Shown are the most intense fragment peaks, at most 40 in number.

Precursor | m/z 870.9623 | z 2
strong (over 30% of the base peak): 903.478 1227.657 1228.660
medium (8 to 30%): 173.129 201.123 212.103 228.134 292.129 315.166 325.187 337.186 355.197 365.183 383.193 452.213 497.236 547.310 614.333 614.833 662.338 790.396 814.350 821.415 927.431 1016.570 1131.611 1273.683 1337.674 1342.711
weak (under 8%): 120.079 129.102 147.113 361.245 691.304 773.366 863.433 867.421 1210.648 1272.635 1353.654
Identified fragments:
m/z 129.10: y1-H2O
m/z 147.11: y1
m/z 173.13: int SL-CO
m/z 201.12: int SL
m/z 212.10: int NP
m/z 228.13: int LN
m/z 315.17: int SLN
m/z 325.19: int LNP
m/z 361.25: y3
m/z 383.19: b4-NH3
m/z 497.24: b5-NH3
m/z 547.31: y5
m/z 614.33: y11^2+
m/z 662.34: y6
m/z 773.37: y7-NH3
m/z 790.40: y7
m/z 821.42: b8-NH3
m/z 903.48: y8
m/z 1016.57: y9
m/z 1227.66: y11
m/z 1228.66: y11 isotope
Top candidate: QASLNPNILQDADTIK
P(correct): 0.99
Modified residues: none
Share of listed intensity explained: 68%
Cleavages seen: 8 of 15
Taxon: Sordaria macrospora
Stretches of unproven order: Q1-N5, P6-N7, A12-D13, T14-I15

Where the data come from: The sample derives from Sordaria macrospora. Sample conditions: strain: R19027 (wild type); genotype: wild type; genome: PRJNA391581; material: mycelium; time: 7 days; medium: BMM liquid medium; method: trypsin digestion, pH 8. The protease used was trypsin.